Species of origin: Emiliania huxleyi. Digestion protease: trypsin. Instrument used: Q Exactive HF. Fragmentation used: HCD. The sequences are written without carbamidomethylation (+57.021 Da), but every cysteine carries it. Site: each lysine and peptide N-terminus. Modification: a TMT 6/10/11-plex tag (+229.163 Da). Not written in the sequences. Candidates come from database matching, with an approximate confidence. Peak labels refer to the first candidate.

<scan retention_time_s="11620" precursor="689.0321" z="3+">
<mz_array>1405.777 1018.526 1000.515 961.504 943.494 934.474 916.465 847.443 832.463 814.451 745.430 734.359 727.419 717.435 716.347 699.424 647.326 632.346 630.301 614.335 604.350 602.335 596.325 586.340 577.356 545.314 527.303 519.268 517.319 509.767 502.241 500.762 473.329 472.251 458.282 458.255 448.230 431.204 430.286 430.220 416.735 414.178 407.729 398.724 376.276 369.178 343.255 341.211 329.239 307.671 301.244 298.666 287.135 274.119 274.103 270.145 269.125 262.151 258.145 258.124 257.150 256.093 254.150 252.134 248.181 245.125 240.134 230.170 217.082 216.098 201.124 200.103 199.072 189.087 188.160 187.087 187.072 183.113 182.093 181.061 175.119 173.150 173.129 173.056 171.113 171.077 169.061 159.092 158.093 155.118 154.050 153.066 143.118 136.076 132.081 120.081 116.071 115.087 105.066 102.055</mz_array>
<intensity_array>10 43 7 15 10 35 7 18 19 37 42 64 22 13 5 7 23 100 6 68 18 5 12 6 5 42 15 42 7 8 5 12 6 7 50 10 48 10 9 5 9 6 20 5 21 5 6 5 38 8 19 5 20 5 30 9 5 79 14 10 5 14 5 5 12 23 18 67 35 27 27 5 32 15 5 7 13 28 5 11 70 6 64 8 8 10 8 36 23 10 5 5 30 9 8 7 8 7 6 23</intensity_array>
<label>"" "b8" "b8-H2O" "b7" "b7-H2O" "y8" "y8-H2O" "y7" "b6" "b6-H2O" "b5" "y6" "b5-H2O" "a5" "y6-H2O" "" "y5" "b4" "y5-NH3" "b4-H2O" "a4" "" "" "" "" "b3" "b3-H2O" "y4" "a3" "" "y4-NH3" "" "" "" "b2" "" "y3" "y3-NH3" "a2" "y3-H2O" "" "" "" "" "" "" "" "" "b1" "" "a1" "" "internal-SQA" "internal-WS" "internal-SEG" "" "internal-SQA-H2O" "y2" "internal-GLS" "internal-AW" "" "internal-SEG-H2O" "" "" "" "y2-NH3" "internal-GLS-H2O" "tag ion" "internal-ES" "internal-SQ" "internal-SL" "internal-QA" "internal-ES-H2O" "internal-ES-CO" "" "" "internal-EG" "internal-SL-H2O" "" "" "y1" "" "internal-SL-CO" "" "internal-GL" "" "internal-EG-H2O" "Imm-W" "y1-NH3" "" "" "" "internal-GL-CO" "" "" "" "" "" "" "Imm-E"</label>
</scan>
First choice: VESSLSEGLSLSQAWSR
Reliability: confident
Close rivals: none in contention
Formula: C86[13C]4H146N23[15N]O31
Calculated monoisotopic mass: 2064.0690 Da
Mass error: +2.6 ppm
Intensity explained: 83%
Backbone bonds with an ion: 16 of 16
Source protein: Photosystem II CP47 reaction center protein (psbB, Q4G3C5)
Taxon: Emiliania huxleyi
Observed mass: 2064.074 Da